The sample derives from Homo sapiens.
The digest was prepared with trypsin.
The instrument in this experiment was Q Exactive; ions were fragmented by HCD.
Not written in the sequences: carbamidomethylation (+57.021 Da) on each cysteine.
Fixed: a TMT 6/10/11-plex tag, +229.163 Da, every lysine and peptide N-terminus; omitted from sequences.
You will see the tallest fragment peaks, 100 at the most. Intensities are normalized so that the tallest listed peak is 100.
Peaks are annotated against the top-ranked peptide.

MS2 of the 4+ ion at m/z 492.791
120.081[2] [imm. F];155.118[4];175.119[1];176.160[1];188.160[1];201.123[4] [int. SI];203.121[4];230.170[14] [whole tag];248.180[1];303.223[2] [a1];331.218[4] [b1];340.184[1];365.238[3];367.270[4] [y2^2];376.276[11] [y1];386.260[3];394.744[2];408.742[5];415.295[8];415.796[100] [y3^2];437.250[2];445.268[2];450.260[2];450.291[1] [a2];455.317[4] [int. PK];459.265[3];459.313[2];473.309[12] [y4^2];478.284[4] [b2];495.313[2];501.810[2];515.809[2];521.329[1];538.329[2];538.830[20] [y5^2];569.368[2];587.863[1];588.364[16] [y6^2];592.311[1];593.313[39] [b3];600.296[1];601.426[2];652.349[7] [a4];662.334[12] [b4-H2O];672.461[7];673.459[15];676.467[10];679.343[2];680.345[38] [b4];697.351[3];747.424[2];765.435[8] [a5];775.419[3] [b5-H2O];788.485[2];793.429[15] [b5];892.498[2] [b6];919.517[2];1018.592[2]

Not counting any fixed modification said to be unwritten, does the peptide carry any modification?
No modifications to list.

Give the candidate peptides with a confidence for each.
TFDSIVMDPKK
Est. probability: 99%
Alternatives: none close

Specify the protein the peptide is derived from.
Protein disulfide-isomerase A4 (PDIA4, P13667), residues 534 to 544.

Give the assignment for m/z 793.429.
m/z 793.429 is due to b5, that is, the first 5 residues (TFDSI), charge 1+.